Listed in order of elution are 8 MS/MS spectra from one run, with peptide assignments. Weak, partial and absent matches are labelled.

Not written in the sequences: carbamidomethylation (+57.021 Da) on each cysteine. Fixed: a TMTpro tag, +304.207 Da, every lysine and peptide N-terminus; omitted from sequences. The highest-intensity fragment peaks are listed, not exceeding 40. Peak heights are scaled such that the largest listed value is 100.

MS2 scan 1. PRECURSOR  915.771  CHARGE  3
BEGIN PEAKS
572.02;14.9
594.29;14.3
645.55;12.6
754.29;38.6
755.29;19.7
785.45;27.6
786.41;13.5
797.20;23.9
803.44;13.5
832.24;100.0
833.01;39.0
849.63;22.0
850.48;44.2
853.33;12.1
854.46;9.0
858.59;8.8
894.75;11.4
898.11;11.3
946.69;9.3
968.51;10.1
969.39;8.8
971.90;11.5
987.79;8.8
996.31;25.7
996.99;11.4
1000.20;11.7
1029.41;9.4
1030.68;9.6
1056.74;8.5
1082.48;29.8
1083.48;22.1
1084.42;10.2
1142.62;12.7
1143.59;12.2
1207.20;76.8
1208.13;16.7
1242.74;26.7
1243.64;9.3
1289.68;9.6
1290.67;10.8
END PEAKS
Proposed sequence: FTTMPFLFCNVNDVCNFASR selected as M+1 (strong, 85%); or something unlisted (very weak, 15%)
Fragment annotation:
BEGIN PEAKS
572.02;14.9 = none
594.29;14.3 = y5
645.55;12.6 = none
754.29;38.6 = y6
755.29;19.7 = y6 13C
785.45;27.6 = b4
786.41;13.5 = b4 13C
797.20;23.9 = none
803.44;13.5 = none
832.24;100.0 = b11^2
833.01;39.0 = none
849.63;22.0 = none
850.48;44.2 = none
853.33;12.1 = y7
854.46;9.0 = none
858.59;8.8 = y14^2
894.75;11.4 = none
898.11;11.3 = none
946.69;9.3 = b13^2
968.51;10.1 = y8
969.39;8.8 = none
971.90;11.5 = none
987.79;8.8 = none
996.31;25.7 = b14^2
996.99;11.4 = none
1000.20;11.7 = none
1029.41;9.4 = b6
1030.68;9.6 = none
1056.74;8.5 = none
1082.48;29.8 = y9
1083.48;22.1 = y9 13C
1084.42;10.2 = none
1142.62;12.7 = b7
1143.59;12.2 = none
1207.20;76.8 = none
1208.13;16.7 = none
1242.74;26.7 = none
1243.64;9.3 = none
1289.68;9.6 = b8
1290.67;10.8 = none
END PEAKS

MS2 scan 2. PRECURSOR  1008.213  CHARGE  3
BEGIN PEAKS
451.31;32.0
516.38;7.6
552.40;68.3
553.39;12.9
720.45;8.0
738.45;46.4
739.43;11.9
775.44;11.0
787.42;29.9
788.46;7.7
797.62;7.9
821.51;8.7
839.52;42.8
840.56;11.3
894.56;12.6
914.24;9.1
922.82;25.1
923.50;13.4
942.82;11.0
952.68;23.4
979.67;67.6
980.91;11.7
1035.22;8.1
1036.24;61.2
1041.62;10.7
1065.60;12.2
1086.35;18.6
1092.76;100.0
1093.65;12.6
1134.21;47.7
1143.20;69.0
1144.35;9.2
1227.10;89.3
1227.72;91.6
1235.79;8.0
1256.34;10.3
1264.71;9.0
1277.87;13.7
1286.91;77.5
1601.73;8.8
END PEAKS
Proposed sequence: TFSFPCQQTSLDAGILITWTK (very strong, 99%)
Fragment annotation:
BEGIN PEAKS
451.31;32.0 = y1
516.38;7.6 = none
552.40;68.3 = y2
553.39;12.9 = none
720.45;8.0 = y3-H2O
738.45;46.4 = y3
739.43;11.9 = y3 13C
775.44;11.0 = none
787.42;29.9 = b4
788.46;7.7 = b4 13C
797.62;7.9 = none
821.51;8.7 = y4-H2O
839.52;42.8 = y4
840.56;11.3 = y4 13C
894.56;12.6 = b13^2
914.24;9.1 = b14-H2O^2
922.82;25.1 = b14^2
923.50;13.4 = none
942.82;11.0 = none
952.68;23.4 = y5
979.67;67.6 = b15^2
980.91;11.7 = none
1035.22;8.1 = none
1036.24;61.2 = b16^2
1041.62;10.7 = none
1065.60;12.2 = y6
1086.35;18.6 = none
1092.76;100.0 = b17^2
1093.65;12.6 = none
1134.21;47.7 = b18-H2O^2
1143.20;69.0 = b18^2
1144.35;9.2 = none
1227.10;89.3 = none
1227.72;91.6 = none
1235.79;8.0 = y8
1256.34;10.3 = none
1264.71;9.0 = none
1277.87;13.7 = b20-H2O^2
1286.91;77.5 = b20^2
1601.73;8.8 = b11
END PEAKS

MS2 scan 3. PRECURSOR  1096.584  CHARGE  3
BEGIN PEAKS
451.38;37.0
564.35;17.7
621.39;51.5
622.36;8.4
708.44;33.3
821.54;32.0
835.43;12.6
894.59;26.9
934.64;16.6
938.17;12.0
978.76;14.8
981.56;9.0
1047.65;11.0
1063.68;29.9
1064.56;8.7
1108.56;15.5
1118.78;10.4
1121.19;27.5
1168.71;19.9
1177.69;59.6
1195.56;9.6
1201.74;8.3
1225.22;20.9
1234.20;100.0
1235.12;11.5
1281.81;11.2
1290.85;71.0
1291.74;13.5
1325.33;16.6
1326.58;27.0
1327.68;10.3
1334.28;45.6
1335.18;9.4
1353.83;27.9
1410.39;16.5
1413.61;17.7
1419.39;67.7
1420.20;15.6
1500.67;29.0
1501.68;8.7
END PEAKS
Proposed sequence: GTQLMN(deam)GTSMSSPNACGGIALILSGLK (strong, 90%)
Fragment annotation:
BEGIN PEAKS
451.38;37.0 = y1
564.35;17.7 = y2
621.39;51.5 = y3
622.36;8.4 = y3 13C
708.44;33.3 = y4
821.54;32.0 = y5
835.43;12.6 = b5
894.59;26.9 = y15^2
934.64;16.6 = y6
938.17;12.0 = y16^2
978.76;14.8 = none
981.56;9.0 = y17^2
1047.65;11.0 = y7
1063.68;29.9 = none
1064.56;8.7 = none
1108.56;15.5 = b8
1118.78;10.4 = y8
1121.19;27.5 = b20^2
1168.71;19.9 = b21-H2O^2
1177.69;59.6 = b21^2
1195.56;9.6 = b9
1201.74;8.3 = none
1225.22;20.9 = b22-H2O^2
1234.20;100.0 = b22^2
1235.12;11.5 = none
1281.81;11.2 = b23-H2O^2
1290.85;71.0 = b23^2
1291.74;13.5 = none
1325.33;16.6 = b24-H2O^2
1326.58;27.0 = b10
1327.68;10.3 = b10 13C
1334.28;45.6 = b24^2
1335.18;9.4 = none
1353.83;27.9 = b25-H2O^2
1410.39;16.5 = b26-H2O^2
1413.61;17.7 = b11
1419.39;67.7 = b26^2
1420.20;15.6 = none
1500.67;29.0 = b12
1501.68;8.7 = b12 13C
END PEAKS

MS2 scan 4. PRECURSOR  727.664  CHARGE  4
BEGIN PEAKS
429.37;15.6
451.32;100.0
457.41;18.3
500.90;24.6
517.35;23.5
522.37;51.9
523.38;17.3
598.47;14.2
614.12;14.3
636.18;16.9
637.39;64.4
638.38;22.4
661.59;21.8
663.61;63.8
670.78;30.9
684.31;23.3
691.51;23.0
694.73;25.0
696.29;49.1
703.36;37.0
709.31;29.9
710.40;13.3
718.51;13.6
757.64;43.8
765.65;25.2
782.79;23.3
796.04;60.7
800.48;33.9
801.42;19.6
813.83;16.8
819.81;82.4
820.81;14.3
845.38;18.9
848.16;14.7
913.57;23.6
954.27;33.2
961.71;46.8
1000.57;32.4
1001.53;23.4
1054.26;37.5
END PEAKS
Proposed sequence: VLPWLSPEVLQQNLQGYDAK selected as M+1 (very strong, 99%)
Fragment annotation:
BEGIN PEAKS
429.37;15.6 = y5^2
451.32;100.0 = y1
457.41;18.3 = b5^2
500.90;24.6 = none
517.35;23.5 = b2
522.37;51.9 = y2
523.38;17.3 = y2 13C
598.47;14.2 = none
614.12;14.3 = none
636.18;16.9 = none
637.39;64.4 = y3
638.38;22.4 = y3 13C
661.59;21.8 = none
663.61;63.8 = none
670.78;30.9 = none
684.31;23.3 = none
691.51;23.0 = none
694.73;25.0 = none
696.29;49.1 = none
703.36;37.0 = none
709.31;29.9 = none
710.40;13.3 = none
718.51;13.6 = none
757.64;43.8 = none
765.65;25.2 = none
782.79;23.3 = none
796.04;60.7 = none
800.48;33.9 = y4 or b4
801.42;19.6 = none
813.83;16.8 = none
819.81;82.4 = none
820.81;14.3 = none
845.38;18.9 = none
848.16;14.7 = b12^2
913.57;23.6 = b5
954.27;33.2 = y14^2
961.71;46.8 = b14^2
1000.57;32.4 = b6
1001.53;23.4 = b6 13C
1054.26;37.5 = y16^2 or b16^2
END PEAKS

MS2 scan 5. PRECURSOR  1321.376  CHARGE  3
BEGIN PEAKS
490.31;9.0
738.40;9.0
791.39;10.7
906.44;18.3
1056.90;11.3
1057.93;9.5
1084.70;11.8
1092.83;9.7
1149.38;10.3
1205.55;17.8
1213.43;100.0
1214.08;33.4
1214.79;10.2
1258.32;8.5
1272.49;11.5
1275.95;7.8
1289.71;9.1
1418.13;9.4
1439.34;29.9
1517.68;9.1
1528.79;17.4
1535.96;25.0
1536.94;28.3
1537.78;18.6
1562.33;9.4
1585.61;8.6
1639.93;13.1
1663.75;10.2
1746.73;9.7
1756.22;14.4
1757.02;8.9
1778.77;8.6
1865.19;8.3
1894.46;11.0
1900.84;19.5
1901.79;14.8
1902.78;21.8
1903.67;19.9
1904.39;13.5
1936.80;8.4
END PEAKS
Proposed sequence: NAATEDLWESLEN(deam)ASGKPIAAVMNTWTK selected as M+1 (weak, 55%); or NAATEDLWESLENASGKPIAAVMNTWTK selected as M+2 (very weak, 35%)
Fragment annotation, assuming the first:
BEGIN PEAKS
490.31;9.0 = b2
738.40;9.0 = y3
791.39;10.7 = b5
906.44;18.3 = b6
1056.90;11.3 = y14^2
1057.93;9.5 = none
1084.70;11.8 = y6
1092.83;9.7 = none
1149.38;10.3 = none
1205.55;17.8 = b8
1213.43;100.0 = b17^2
1214.08;33.4 = none
1214.79;10.2 = none
1258.32;8.5 = none
1272.49;11.5 = none
1275.95;7.8 = none
1289.71;9.1 = none
1418.13;9.4 = none
1439.34;29.9 = b22^2
1517.68;9.1 = b11-NH3
1528.79;17.4 = y22^2
1535.96;25.0 = y11
1536.94;28.3 = y11 13C
1537.78;18.6 = none
1562.33;9.4 = none
1585.61;8.6 = none
1639.93;13.1 = none
1663.75;10.2 = b12
1746.73;9.7 = none
1756.22;14.4 = b27^2
1757.02;8.9 = none
1778.77;8.6 = b13
1865.19;8.3 = none
1894.46;11.0 = none
1900.84;19.5 = none
1901.79;14.8 = none
1902.78;21.8 = none
1903.67;19.9 = none
1904.39;13.5 = none
1936.80;8.4 = b15
END PEAKS

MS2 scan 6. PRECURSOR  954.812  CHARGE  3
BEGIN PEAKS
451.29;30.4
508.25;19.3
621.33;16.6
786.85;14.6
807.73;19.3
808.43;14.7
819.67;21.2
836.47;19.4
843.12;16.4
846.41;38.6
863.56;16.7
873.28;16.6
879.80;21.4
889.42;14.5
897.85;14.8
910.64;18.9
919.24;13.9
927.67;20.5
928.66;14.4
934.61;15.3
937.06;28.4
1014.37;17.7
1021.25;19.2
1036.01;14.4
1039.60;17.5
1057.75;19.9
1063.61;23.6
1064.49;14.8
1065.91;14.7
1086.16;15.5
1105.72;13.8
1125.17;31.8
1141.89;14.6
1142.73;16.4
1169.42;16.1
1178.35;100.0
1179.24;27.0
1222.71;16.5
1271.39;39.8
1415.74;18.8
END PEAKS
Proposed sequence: LINFSETLQQCCDLSQLWFR (strong, 90%)
Fragment annotation:
BEGIN PEAKS
451.29;30.4 = none
508.25;19.3 = y3
621.33;16.6 = y4
786.85;14.6 = none
807.73;19.3 = none
808.43;14.7 = none
819.67;21.2 = none
836.47;19.4 = y6
843.12;16.4 = none
846.41;38.6 = none
863.56;16.7 = none
873.28;16.6 = none
879.80;21.4 = none
889.42;14.5 = none
897.85;14.8 = none
910.64;18.9 = none
919.24;13.9 = none
927.67;20.5 = none
928.66;14.4 = none
934.61;15.3 = none
937.06;28.4 = none
1014.37;17.7 = b14^2
1021.25;19.2 = none
1036.01;14.4 = y16^2
1039.60;17.5 = none
1057.75;19.9 = b15^2
1063.61;23.6 = none
1064.49;14.8 = none
1065.91;14.7 = none
1086.16;15.5 = none
1105.72;13.8 = none
1125.17;31.8 = none
1141.89;14.6 = none
1142.73;16.4 = none
1169.42;16.1 = none
1178.35;100.0 = b17^2
1179.24;27.0 = none
1222.71;16.5 = b8
1271.39;39.8 = b18^2
1415.74;18.8 = none
END PEAKS

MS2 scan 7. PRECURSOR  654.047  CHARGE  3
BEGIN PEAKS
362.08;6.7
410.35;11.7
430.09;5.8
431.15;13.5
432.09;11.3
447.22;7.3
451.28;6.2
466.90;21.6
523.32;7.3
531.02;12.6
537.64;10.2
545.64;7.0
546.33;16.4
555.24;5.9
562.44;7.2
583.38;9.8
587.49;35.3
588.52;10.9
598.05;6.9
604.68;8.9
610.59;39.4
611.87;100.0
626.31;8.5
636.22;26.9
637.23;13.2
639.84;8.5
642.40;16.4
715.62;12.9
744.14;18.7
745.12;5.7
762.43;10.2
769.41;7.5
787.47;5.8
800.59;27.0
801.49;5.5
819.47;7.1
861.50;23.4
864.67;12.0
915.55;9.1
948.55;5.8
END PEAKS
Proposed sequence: AMQALLQIQQGLQTL (weak, 60%); or something unlisted (weak, 40%)
Fragment annotation:
BEGIN PEAKS
362.08;6.7 = none
410.35;11.7 = none
430.09;5.8 = none
431.15;13.5 = none
432.09;11.3 = none
447.22;7.3 = none
451.28;6.2 = none
466.90;21.6 = none
523.32;7.3 = none
531.02;12.6 = b7^2
537.64;10.2 = none
545.64;7.0 = none
546.33;16.4 = none
555.24;5.9 = none
562.44;7.2 = none
583.38;9.8 = none
587.49;35.3 = b8^2
588.52;10.9 = none
598.05;6.9 = none
604.68;8.9 = none
610.59;39.4 = none
611.87;100.0 = none
626.31;8.5 = none
636.22;26.9 = none
637.23;13.2 = none
639.84;8.5 = none
642.40;16.4 = y6-NH3 or b9-H2O^2
715.62;12.9 = b10^2
744.14;18.7 = b11^2
745.12;5.7 = none
762.43;10.2 = none
769.41;7.5 = y7-H2O
787.47;5.8 = y7
800.59;27.0 = b12^2
801.49;5.5 = none
819.47;7.1 = b5
861.50;23.4 = none
864.67;12.0 = b13^2
915.55;9.1 = none
948.55;5.8 = none
END PEAKS

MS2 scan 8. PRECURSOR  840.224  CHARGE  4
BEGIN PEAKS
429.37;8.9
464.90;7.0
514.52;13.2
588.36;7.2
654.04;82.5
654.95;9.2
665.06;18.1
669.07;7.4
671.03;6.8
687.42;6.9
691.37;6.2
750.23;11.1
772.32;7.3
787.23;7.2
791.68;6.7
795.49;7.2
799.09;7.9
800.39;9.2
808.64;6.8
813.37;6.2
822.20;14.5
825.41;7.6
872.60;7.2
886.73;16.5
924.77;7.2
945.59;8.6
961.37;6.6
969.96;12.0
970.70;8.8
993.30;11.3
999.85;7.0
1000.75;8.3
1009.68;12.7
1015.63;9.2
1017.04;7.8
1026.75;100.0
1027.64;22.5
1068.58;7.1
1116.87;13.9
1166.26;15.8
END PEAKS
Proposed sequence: IVAVIGAVVDVQFDEGLPPILNALEVQGR with a sodium ion in place of a proton (+21.982 Da) (unlocalised) (weak, 40%); or something unlisted (weak, 60%)
Fragment annotation:
BEGIN PEAKS
429.37;8.9 = b6^2
464.90;7.0 = none
514.52;13.2 = b8^2
588.36;7.2 = none
654.04;82.5 = y12^2
654.95;9.2 = none
665.06;18.1 = none
669.07;7.4 = none
671.03;6.8 = none
687.42;6.9 = b4
691.37;6.2 = none
750.23;11.1 = none
772.32;7.3 = y7
787.23;7.2 = none
791.68;6.7 = none
795.49;7.2 = none
799.09;7.9 = none
800.39;9.2 = b5
808.64;6.8 = none
813.37;6.2 = none
822.20;14.5 = none
825.41;7.6 = none
872.60;7.2 = none
886.73;16.5 = none
924.77;7.2 = none
945.59;8.6 = y17^2
961.37;6.6 = none
969.96;12.0 = b16^2
970.70;8.8 = none
993.30;11.3 = none
999.85;7.0 = none
1000.75;8.3 = none
1009.68;12.7 = y18^2 or b8-H2O
1015.63;9.2 = none
1017.04;7.8 = none
1026.75;100.0 = b17^2
1027.64;22.5 = none
1068.58;7.1 = none
1116.87;13.9 = y20^2
1166.26;15.8 = y21^2
END PEAKS

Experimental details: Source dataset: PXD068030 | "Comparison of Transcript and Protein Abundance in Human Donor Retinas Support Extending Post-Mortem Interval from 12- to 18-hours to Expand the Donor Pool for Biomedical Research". The sample comes from Homo sapiens. The study tested whether extending the post-mortem interval from 12 to 18 hours changes transcript and protein abundance in human donor retinas. Paired eyes from 7 donors were used: the right eye retina was preserved at 12 hours and the left eye at 18 hours. Proteins were measured by TMTpro 16-plex quantitative proteomics, with all samples in one multiplex split into high-pH fractions. Protease for the digest: trypsin. Instrument and fragmentation method: Orbitrap Eclipse, CID. MS2 resolution: low (0.5 m/z tolerance).